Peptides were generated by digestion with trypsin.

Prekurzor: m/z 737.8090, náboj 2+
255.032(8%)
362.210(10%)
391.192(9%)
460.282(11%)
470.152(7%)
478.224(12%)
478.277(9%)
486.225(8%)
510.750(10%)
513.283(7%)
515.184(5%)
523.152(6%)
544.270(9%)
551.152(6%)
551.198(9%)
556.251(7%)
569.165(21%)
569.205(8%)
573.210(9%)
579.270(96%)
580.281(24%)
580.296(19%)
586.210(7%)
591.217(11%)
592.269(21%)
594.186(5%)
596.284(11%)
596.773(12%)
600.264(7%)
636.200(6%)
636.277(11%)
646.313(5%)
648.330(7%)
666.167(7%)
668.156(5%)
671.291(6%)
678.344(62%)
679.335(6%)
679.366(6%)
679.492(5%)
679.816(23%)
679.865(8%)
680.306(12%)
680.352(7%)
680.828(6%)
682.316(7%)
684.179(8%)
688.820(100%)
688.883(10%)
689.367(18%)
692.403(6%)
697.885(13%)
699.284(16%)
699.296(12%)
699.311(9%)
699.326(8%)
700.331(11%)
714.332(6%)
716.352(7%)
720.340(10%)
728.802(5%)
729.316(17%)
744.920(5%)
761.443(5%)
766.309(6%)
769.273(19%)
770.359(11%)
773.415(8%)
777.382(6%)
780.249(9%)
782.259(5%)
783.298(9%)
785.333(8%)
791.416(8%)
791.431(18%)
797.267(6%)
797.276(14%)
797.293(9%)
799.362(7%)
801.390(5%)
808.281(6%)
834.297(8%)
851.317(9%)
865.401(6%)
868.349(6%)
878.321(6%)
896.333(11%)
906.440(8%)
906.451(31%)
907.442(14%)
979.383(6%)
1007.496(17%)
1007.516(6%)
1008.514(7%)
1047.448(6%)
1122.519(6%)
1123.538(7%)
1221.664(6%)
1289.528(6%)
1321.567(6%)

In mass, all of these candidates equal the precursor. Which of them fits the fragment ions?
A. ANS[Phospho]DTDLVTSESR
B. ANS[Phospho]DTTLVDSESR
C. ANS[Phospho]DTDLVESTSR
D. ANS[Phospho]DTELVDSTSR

Option A: ANS[Phospho]DTDLVTSESR.

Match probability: 99%
Assigned peaks: y3 391.192 | y4 478.224 | b5-18 551.152 | b5 569.165 | y5 579.270 | b6-98 586.210 | y11-98^2 596.284 | b6-18 666.167 | y6 678.344 | b6 684.179 | precursor-98^2 688.820 | b7-98 699.296 | precursor-18^2 728.802 | a7 769.273 | y7-18 773.415 | b7-17 780.249 | y7 791.431 | b7 797.267 | b8-18 878.321 | b8 896.333 | y8 906.451 | b9-18 979.383 | y9 1007.496 | y10 1122.519 | y11 1289.528